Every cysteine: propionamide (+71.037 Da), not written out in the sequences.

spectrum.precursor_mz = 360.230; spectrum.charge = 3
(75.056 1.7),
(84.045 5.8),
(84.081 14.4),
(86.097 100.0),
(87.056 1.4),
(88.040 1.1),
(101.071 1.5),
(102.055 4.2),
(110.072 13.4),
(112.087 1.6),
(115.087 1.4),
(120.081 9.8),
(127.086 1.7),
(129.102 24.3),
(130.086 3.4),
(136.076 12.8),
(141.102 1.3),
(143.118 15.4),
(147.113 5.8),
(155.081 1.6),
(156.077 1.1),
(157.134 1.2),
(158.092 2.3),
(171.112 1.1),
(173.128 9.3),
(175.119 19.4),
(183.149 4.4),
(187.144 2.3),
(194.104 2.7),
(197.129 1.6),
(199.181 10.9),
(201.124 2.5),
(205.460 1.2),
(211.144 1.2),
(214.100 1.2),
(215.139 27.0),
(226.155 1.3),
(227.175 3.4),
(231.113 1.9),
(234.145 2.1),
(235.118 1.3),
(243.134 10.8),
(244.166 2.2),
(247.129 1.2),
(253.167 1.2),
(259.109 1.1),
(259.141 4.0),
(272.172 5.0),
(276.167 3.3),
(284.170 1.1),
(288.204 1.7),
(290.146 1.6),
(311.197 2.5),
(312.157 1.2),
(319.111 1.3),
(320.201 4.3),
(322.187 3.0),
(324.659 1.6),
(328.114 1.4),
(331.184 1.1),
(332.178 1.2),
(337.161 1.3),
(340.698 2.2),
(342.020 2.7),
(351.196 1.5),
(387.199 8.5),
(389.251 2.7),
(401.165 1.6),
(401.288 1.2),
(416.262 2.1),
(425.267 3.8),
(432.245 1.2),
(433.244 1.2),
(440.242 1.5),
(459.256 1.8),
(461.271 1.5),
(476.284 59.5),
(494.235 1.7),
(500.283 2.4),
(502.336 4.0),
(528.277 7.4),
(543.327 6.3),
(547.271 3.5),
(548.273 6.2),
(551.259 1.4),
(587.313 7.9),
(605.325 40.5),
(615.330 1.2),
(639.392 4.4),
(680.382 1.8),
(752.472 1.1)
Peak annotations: y1 +R at 175.119; y2 +I at 288.204; y3 +I at 401.288; y4 +T at 502.336; y5 +H at 639.392; y5²⁺ at 320.201; y6 +I at 752.472; y7²⁺ +P at 425.267; y1-NH3 at 158.092; y5-H2O²⁺ at 311.197; y7-H2O²⁺ at 416.262; b6-NH3²⁺ at 331.184; K-NH3 immonium at 84.081; L/I immonium at 86.097; H immonium at 110.072; R-NH3 immonium at 112.087
Putative peptide: TKPIHTIIR (near certain)
Modifications: none; Formula: C49H87N15O12; Bonds covered: 7 of 8; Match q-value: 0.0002; Protein: MAX gene-associated protein (MGA, Q8IWI9); Measured neutral mass: 1077.668 Da; Order taken from the database: T1-K2

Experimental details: Sample source (organism): Homo sapiens. The sample: material: anti-Flag immunoprecipitate from whole-cell lysate; extract: Flag affinity pull-down, SDS-PAGE gel bands. Proteolytic enzyme: trypsin. Instrument = Q Exactive HF; fragmentation = HCD.